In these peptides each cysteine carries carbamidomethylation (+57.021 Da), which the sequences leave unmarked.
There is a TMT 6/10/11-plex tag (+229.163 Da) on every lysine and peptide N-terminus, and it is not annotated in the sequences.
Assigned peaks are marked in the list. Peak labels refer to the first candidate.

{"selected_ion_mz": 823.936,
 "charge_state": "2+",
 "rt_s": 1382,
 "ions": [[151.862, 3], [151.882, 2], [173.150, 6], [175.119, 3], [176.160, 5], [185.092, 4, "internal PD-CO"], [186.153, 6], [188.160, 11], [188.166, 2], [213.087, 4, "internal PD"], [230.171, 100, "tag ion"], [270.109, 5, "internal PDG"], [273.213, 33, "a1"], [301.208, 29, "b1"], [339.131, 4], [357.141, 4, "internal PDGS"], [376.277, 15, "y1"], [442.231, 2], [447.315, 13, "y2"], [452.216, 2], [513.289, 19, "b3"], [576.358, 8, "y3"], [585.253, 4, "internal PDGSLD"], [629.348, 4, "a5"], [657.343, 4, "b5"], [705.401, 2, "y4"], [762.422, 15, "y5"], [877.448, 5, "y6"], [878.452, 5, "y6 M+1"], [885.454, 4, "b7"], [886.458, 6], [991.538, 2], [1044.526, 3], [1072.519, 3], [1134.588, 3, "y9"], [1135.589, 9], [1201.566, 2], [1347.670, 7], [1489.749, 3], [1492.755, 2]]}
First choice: APDGSLDGEEAK (almost certain, 99%)
Modified residues: only the fixed ones
Explained intensity: 77%
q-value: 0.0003
Taxon: Rattus norvegicus
Observed mass: 1645.857 Da

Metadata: Biological source: Rattus norvegicus. Sample conditions: material: whole brain. The proteins had been digested by trypsin. These are HCD spectra acquired on Orbitrap Fusion.